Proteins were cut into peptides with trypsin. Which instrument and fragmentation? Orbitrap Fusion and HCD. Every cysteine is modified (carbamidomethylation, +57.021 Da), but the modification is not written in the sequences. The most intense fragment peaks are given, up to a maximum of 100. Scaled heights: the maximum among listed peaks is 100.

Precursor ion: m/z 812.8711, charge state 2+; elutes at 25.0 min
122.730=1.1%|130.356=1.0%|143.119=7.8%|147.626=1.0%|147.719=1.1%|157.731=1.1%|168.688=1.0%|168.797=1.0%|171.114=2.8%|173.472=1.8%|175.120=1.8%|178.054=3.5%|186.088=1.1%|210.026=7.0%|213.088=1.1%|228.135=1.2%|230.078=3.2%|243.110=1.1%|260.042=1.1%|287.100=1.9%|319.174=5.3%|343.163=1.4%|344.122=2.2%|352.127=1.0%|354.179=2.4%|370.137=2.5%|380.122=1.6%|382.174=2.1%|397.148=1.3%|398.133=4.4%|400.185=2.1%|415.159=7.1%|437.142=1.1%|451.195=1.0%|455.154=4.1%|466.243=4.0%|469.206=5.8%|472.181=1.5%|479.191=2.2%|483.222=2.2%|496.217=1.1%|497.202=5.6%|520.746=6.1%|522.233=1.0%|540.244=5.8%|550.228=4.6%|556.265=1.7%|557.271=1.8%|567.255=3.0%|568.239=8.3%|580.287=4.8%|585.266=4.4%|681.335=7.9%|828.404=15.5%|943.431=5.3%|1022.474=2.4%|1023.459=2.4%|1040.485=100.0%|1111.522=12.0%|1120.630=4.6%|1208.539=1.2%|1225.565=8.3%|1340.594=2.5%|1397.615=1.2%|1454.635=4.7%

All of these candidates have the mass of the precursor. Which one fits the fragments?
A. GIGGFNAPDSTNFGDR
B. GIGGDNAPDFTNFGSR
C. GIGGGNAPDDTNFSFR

Result: B, GIGGDNAPDFTNFGSR.

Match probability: 0.99
Annotated peaks:
175.12 y1
319.17 y3
466.24 y4
580.29 y5
681.34 y6
828.40 y7
943.43 y8
1040.49 y9
520.75 y9++
1111.52 y10
556.27 y10++
1225.57 y11
1340.59 y12
1397.62 y13
1454.64 y14
171.11 b2
228.14 b3
400.19 b5
585.27 b7
1022.47 y9-H2O
1023.46 y9-NH3
1208.54 y11-NH3
382.17 b5-H2O
496.22 b6-H2O
497.20 b6-NH3
567.26 b7-H2O
568.24 b7-NH3
143.12 a2
557.27 a7
186.09 int. NA
213.09 int. PD
230.08 int. DN
287.10 int. GDN
343.16 int. IGGD
344.12 int. GGDN